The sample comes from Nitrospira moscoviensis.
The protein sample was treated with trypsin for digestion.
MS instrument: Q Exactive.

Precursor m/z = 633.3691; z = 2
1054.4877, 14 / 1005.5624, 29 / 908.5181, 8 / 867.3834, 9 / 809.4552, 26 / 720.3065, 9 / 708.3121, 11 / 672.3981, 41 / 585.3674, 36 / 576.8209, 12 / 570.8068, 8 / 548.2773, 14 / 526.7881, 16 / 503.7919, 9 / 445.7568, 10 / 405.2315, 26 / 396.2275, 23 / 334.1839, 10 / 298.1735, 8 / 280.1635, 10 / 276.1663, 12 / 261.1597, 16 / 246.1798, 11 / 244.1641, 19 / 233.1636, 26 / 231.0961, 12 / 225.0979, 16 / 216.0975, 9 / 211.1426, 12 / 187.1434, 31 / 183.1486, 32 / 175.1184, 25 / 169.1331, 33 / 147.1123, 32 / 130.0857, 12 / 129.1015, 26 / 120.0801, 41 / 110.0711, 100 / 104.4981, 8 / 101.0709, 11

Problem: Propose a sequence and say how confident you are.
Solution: IFPVHSPIVTR (firm, 99%)

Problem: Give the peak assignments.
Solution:
175.1184: y1
276.1663: y2
585.3674: y5
672.3981: y6
809.4552: y7
405.2315: y7^2+
908.5181: y8
1005.5624: y9
576.8209: y10^2+
261.1597: b2
396.2275: y7-H2O^2+
445.7568: y8-H2O^2+
233.1636: a2
183.1486: internal PI-CO
211.1426: internal PI
225.0979: internal HS
280.1635: internal SPI-H2O
298.1735: internal SPI
334.1839: internal PVH
110.0711: imm. H
120.0801: imm. F

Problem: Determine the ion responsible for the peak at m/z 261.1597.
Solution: The m/z 261.1597 peak is b2, meaning the first 2 residues (IF), charge 1+.

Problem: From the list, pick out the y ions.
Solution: y1, y2, y5, y6, y7, y8, y9 and y10.

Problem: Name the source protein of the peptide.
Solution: Large ribosomal subunit protein bL19 (rplS, A0A0K2GG95), residues 72 to 82.